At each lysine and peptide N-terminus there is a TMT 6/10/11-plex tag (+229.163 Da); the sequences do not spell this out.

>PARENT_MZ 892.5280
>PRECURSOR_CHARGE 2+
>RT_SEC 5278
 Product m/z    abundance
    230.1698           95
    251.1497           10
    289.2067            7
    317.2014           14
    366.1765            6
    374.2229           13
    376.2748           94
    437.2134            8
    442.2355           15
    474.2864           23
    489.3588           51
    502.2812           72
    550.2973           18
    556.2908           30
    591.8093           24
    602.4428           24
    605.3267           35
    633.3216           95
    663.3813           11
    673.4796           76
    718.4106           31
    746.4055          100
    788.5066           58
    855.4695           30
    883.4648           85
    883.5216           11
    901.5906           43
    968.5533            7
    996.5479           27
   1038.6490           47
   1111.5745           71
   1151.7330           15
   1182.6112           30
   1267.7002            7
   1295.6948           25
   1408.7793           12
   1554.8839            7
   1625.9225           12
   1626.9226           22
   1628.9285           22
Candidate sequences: {"SGQMLHIDALIK": "firm, 99%"}
PTMs: only the fixed ones
Elemental formula: C74[13C]8H140N18[15N]2O21S
Monoisotopic mass: 1783.0432 Da
Precursor mass error: -1.0 ppm
Bond coverage: 11 of 11
From protein: Bent, isoform F (bt, D1YSG0)
Position in protein: 3809-3820
Precursor neutral mass: 1783.041 Da
Stretches of unproven order: none
Peak identities:
* 746.41 = b5
* 230.17 = intact tag
* 633.32 = b4
* 376.27 = y1
* 883.46 = b6
* 673.48 = y4
* 502.28 = b3
* 1111.57 = b8
* 788.51 = y5
* 489.36 = y2
* 1038.65 = y7
* 901.59 = y6
* 605.33 = a4
* 718.41 = a5
* 556.29 = b8++
* 1182.61 = b9
* 855.47 = a6
* 996.55 = b7
* 1295.69 = b10
* 602.44 = y3
* 591.81 = b9++
* 474.29 = a3
* 442.24 = b6++
* 1151.73 = y8
* 317.20 = b1
* 374.22 = b2
* 1408.78 = b11
* 883.52 = parent-H2O++
* 251.15 = internal LH
* 437.21 = internal HIDA
* 968.55 = a7
* 1267.70 = a10
* 289.21 = a1
* 366.18 = internal HID

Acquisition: The sample was taken from Drosophila melanogaster. The sample: run type: fraction series; strain: w1118; material: thorax (skeletal muscle), male; mixed conditions: age 1 week and 8 weeks; fraction: 1. Digestion: trypsin. Mass spectrometer: Orbitrap Fusion. Fragmentation method: HCD.